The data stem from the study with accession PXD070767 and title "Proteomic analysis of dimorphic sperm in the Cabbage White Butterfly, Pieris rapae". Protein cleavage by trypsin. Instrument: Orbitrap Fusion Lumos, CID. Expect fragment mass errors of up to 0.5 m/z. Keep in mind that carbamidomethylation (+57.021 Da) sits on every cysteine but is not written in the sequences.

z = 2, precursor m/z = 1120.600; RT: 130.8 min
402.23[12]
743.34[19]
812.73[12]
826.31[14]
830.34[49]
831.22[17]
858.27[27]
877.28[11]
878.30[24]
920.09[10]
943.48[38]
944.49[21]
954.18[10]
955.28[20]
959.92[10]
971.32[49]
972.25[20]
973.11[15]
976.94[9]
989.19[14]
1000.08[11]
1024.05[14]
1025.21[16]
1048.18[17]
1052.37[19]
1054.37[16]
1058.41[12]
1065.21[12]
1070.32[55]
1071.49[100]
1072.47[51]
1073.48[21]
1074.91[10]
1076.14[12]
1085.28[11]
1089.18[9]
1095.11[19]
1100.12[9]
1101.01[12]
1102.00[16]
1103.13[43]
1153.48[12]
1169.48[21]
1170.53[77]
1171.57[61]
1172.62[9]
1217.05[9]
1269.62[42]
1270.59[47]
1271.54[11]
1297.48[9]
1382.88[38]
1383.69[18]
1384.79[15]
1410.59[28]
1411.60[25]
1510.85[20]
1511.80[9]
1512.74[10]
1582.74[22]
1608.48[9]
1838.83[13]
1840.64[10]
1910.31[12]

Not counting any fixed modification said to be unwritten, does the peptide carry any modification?
Nope.

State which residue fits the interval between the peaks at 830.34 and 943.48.
The spacing of 113.14 matches leucine or isoleucine (L/I), whose residue mass is 113.08.

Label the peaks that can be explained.
y_4 402.23
y_7 743.34
y_8 830.34
y_9 943.48
y_10 1071.49
y_11 1170.53
y_12 1269.62
y_13 1382.88
y_14 1510.85
b_8 858.27
b_9 971.32
b_10 1070.32
b_11 1169.48
b_12 1297.48
b_13 1410.59
b_17 1838.83
b_10-H2O 1052.37
y_8 isotope 831.22
y_9 isotope 944.49
b_9 isotope 972.25
y_10 isotope 1072.47
y_11 isotope 1171.57
y_13 isotope 1383.69
b_13 isotope 1411.60
y_14 isotope 1511.80

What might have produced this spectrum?
DDLDEAAQLVVQLSEIVALAK
Probability: 0.99

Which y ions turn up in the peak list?
y4, y7, y8, y9, y10, y11, y12, y13 and y14.

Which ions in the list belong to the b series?
b8, b9, b10, b11, b12, b13 and b17.

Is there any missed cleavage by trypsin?
Count: 0.